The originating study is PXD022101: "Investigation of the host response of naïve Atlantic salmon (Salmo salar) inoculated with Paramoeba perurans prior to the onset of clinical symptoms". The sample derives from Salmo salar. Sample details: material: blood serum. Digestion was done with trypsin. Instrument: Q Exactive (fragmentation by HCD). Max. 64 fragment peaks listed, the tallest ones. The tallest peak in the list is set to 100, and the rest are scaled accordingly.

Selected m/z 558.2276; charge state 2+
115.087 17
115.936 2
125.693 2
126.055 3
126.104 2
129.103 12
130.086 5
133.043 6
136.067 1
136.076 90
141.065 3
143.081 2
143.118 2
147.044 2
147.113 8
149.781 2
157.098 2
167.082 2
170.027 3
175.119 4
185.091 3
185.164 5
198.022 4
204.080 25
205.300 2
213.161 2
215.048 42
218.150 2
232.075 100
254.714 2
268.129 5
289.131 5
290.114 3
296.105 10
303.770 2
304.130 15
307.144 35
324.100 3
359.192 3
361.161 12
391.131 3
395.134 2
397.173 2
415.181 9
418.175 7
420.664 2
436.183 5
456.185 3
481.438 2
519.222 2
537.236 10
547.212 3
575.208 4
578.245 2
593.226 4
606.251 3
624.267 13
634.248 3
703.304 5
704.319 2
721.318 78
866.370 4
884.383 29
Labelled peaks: {"232.075": "b2", "136.076": "imm Y", "721.318": "y6", "307.144": "y2", "884.383": "y7", "204.080": "a2", "624.267": "y5", "129.103": "y1-H2O", "361.161": "y6^2+", "296.105": "C[+57.0215]Y-CO internal", "537.236": "y4", "415.181": "PSTE internal", "147.113": "y1", "418.175": "y3-H2O", "133.043": "imm C(cam)", "436.183": "y3", "289.131": "y2-H2O", "703.304": "y6-H2O", "130.086": "y1-NH3", "575.208": "PSTEC[+57.0215] internal", "866.370": "y7-H2O", "391.131": "TEC[+57.0215] internal", "606.251": "y5-H2O", "185.091": "PS internal", "290.114": "y2-NH3", "324.100": "C[+57.0215]Y internal", "157.098": "PS-CO internal", "395.134": "b3", "519.222": "y4-H2O", "167.082": "PS-H2O internal"}
Best match: AC[+57.0215]YPSTEC[+57.0215]K
ID confidence: 99%
Lower-ranked matches: nothing close
Modified residues: carbamidomethylation on C2 and carbamidomethylation on C8
Chemical formula: C45H70N12O17S2
Calculated mass: 1114.4423 Da
Cleavages seen: 7 of 8
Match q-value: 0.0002
Observed mass: 1114.441 Da